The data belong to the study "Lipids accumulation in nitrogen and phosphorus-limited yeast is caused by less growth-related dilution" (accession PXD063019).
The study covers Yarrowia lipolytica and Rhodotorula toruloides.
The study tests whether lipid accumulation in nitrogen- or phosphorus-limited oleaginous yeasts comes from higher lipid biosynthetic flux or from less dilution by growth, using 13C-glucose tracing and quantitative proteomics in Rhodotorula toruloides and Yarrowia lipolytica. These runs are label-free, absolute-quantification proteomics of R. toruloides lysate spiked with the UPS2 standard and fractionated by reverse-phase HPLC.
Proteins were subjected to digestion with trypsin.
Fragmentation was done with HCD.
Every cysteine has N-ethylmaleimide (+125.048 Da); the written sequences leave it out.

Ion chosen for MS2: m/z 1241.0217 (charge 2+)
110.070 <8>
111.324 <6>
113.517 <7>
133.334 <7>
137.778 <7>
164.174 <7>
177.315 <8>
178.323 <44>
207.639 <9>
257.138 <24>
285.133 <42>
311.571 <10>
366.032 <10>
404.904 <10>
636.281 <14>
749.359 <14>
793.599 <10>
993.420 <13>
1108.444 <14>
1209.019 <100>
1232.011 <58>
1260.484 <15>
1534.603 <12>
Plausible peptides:
  HFSTYLEDDISSEDIEDM[+15.9949]YR - 0.90
Mods: oxidation on M18
Elemental formula: C106H153N25O42S
Error: -1.5 ppm
Share of listed intensity explained: 68%
Neutral mass: 2480.029 Da
Residues whose order the peaks leave open: H1-F2, S3-Y5, E7-D8, S11-R20
Peaks accounted for: imm(H) at 110.070; a(2) at 257.138; b(2) at 285.133; b(5) at 636.281; b(6) at 749.359; b(8) at 993.420; b(9) at 1108.444; precursor-CH4SO++ at 1209.019; precursor-H2O++ at 1232.011; y(10) at 1260.484